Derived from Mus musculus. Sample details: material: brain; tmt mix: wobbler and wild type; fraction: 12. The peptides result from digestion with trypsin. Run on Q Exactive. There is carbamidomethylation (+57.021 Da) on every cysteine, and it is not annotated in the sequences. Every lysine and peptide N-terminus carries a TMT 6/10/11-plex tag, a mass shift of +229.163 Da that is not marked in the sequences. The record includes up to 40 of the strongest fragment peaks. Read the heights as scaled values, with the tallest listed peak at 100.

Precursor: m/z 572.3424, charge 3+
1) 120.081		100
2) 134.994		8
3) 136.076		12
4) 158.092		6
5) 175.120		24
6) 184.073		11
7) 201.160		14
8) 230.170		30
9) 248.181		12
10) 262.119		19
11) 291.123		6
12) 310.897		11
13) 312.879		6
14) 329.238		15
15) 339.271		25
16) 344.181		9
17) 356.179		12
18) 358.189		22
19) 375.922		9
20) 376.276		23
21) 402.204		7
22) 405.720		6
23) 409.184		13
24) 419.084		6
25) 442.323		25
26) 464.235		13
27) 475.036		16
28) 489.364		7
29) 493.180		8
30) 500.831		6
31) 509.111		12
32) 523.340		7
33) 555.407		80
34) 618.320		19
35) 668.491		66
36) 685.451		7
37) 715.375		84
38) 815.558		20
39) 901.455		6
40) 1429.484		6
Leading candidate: VLIIFNAPSLQDR
Posterior probability: 0.99
Not ruled out: none found
Modified residues: only the fixed ones
Monoisotopic mass: 1713.9980 Da
Mass error: +4.3 ppm
Cleavages seen: 8 of 12
Source protein: IQ motif and SEC7 domain-containing protein 2 (Iqsec2, Q5DU25)
Organism: Mus musculus
Precursor neutral mass: 1714.005 Da
Peak assignments:
| m/z | ion |
|---|---|
| 120.081 | imm(F) |
| 158.092 | y1-17 |
| 175.120 | y1 |
| 230.170 | intact tag |
| 262.119 | internal FN |
| 329.238 | b1 |
| 358.189 | y6^2 |
| 442.323 | b2 |
| 555.407 | b3 |
| 618.320 | y5 |
| 668.491 | b4 |
| 715.375 | y6 |
| 815.558 | b5 |